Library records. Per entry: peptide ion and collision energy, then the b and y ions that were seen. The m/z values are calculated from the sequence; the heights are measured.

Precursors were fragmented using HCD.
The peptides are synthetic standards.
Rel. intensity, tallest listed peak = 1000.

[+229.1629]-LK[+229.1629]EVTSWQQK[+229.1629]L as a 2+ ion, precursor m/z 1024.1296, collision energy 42
```text
(343.254, 340) (b1)
(489.360, 570) (y2)
(515.339, 210) (b5++)
(617.418, 290) (y3)
(700.512, 490) (b2)
(745.477, 330) (y4)
(829.555, 1000) (b3)
(928.623, 610) (b4)
(931.556, 190) (y5)
(1018.588, 230) (y6)
(1029.671, 310) (b5)
(1116.703, 270) (b6)
(1119.636, 170) (y7)
(1430.841, 260) (b8)
```

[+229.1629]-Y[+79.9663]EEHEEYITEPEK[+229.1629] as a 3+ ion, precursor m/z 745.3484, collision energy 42
```text
(301.689, 60) (y3++)
(376.276, 480) (y1)
(434.676, 880) (b4++)
(473.200, 70) (b1)
(499.197, 880) (b5++)
(505.318, 180) (y2)
(563.718, 1000) (b6++)
(602.242, 150) (b2)
(602.371, 910) (y3)
(645.250, 160) (b7++)
(731.285, 410) (b3)
(731.414, 90) (y4)
(832.461, 200) (y5)
(868.344, 160) (b4)
(945.545, 30) (y6)
(997.387, 60) (b5)
(1108.609, 10) (y7)
(1126.429, 50) (b6)
(1289.492, 20) (b7)
```

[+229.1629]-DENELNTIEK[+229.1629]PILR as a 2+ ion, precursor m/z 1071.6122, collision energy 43
```text
(175.119, 660) (y1)
(288.203, 120) (y2)
(345.197, 1000) (b1)
(474.240, 550) (b2)
(498.340, 580) (y4)
(588.283, 490) (b3)
(717.325, 740) (b4)
(822.946, 100) (b10++)
(830.409, 320) (b5)
(855.598, 490) (y5)
(944.452, 290) (b6)
(984.640, 90) (y6)
(1045.500, 170) (b7)
(1097.724, 80) (y7)
(1158.584, 100) (b8)
(1198.772, 80) (y8)
(1287.627, 160) (b9)
(1312.815, 150) (y9)
(1425.899, 140) (y10)
(1798.027, 50) (y13)
```

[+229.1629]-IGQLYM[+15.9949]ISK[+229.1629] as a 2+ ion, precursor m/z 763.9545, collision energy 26
```text
(343.254, 1000) (b1)
(463.308, 500) (y2)
(528.334, 500) (b3)
(641.418, 500) (b4)
(723.427, 500) (y4)
(1184.655, 500) (y8)
```

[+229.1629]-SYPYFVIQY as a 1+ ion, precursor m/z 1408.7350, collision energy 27
```text
(310.140, 20) (y2)
(317.202, 50) (b1)
(480.266, 330) (b2)
(577.318, 20) (b3)
(740.382, 210) (b4)
(887.450, 580) (b5)
(929.477, 150) (y7)
(986.518, 1000) (b6)
(1092.540, 80) (y8)
(1099.603, 820) (b7)
(1227.661, 510) (b8)
```

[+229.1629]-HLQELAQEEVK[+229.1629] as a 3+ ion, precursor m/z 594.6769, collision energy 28
```text
(238.176, 20) (y2++)
(304.690, 130) (b3++)
(367.229, 70) (b1)
(369.211, 1000) (b4++)
(376.276, 710) (y1)
(425.753, 840) (b5++)
(431.248, 80) (y5++)
(461.271, 440) (b6++)
(466.766, 20) (y6++)
(475.344, 510) (y2)
(480.313, 80) (b2)
(525.301, 290) (b7++)
(589.822, 270) (b8++)
(604.387, 390) (y3)
(608.372, 70) (b3)
(654.343, 140) (b9++)
(703.878, 10) (b10++)
(733.429, 320) (y4)
(737.414, 160) (b4)
(850.498, 150) (b5)
(861.488, 130) (y5)
(921.536, 220) (b6)
(932.525, 70) (y6)
(1049.594, 40) (b7)
```

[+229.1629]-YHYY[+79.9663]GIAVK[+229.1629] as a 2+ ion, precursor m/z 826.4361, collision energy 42
```text
(376.276, 890) (y1)
(393.234, 1000) (b1)
(475.344, 360) (y2)
(497.207, 50) (b5++)
(530.292, 760) (b2)
(546.381, 480) (y3)
(630.323, 30) (y8++)
(659.465, 80) (y4)
(693.356, 280) (b3)
(716.487, 200) (y5)
(936.385, 110) (b4)
(959.516, 80) (y6)
(993.407, 130) (b5)
(1106.491, 70) (b6)
(1122.580, 50) (y7)
(1177.528, 40) (b7)
```

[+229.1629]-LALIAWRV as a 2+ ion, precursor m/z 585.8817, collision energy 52
```text
(118.086, 10) (y1)
(274.187, 50) (y2)
(343.254, 520) (b1)
(414.291, 1000) (b2)
(460.267, 20) (y3)
(527.375, 840) (b3)
(531.304, 30) (y4)
(640.460, 200) (b4)
(644.388, 10) (y5)
(711.497, 50) (b5)
(828.509, 10) (y7)
```

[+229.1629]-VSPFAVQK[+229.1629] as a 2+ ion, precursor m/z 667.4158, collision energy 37
```text
(329.239, 1000) (b1)
(376.276, 550) (y1)
(416.271, 840) (b2)
(459.784, 20) (y6++)
(503.300, 30) (y7++)
(504.334, 650) (y2)
(513.323, 20) (b3)
(603.403, 370) (y3)
(660.392, 190) (b4)
(674.440, 290) (y4)
(731.429, 330) (b5)
(821.508, 120) (y5)
(830.497, 230) (b6)
(918.561, 520) (y6)
(958.556, 90) (b7)
(1005.593, 460) (y7)
```

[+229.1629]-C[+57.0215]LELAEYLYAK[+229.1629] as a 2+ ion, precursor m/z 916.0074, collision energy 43
```text
(376.276, 600) (y1)
(390.201, 920) (b1)
(447.313, 390) (y2)
(503.285, 380) (b2)
(610.376, 310) (y3)
(632.328, 1000) (b3)
(723.460, 130) (y4)
(745.412, 470) (b4)
(816.449, 420) (b5)
(886.524, 80) (y5)
(945.491, 480) (b6)
(1015.566, 40) (y6)
(1086.603, 40) (y7)
(1108.555, 150) (b7)
(1221.639, 40) (b8)
```

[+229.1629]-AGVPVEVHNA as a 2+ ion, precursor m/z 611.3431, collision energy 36
```text
(204.098, 70) (y2)
(301.207, 70) (b1)
(341.157, 340) (y3)
(358.229, 150) (b2)
(440.225, 50) (y4)
(457.297, 930) (b3)
(509.798, 110) (b8++)
(554.350, 30) (b4)
(566.819, 70) (b9++)
(569.268, 10) (y5)
(653.418, 260) (b5)
(765.389, 30) (y7)
(782.461, 1000) (b6)
(881.529, 490) (b7)
```

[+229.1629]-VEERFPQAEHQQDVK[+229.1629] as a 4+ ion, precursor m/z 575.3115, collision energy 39
```text
(329.239, 120) (b1)
(372.216, 240) (b4++)
(376.276, 1000) (y1)
(445.750, 70) (b5++)
(458.281, 190) (b2)
(470.251, 40) (y10+++)
(475.344, 620) (y2)
(484.919, 150) (b10+++)
(492.277, 50) (y6++)
(494.277, 20) (b6++)
(527.605, 170) (b11+++)
(558.306, 160) (b7++)
(570.292, 40) (b12+++)
(571.307, 230) (y12+++)
(587.324, 60) (b3)
(590.371, 410) (y3)
(593.825, 170) (b8++)
(608.634, 90) (b13+++)
(614.322, 10) (y13+++)
(657.336, 10) (y14+++)
(658.346, 740) (b9++)
(704.873, 60) (y10++)
(718.430, 180) (y4)
(726.875, 300) (b10++)
(743.425, 10) (b4)
(790.905, 50) (b11++)
(846.488, 40) (y5)
(912.447, 20) (b13++)
(1315.684, 20) (b9)
```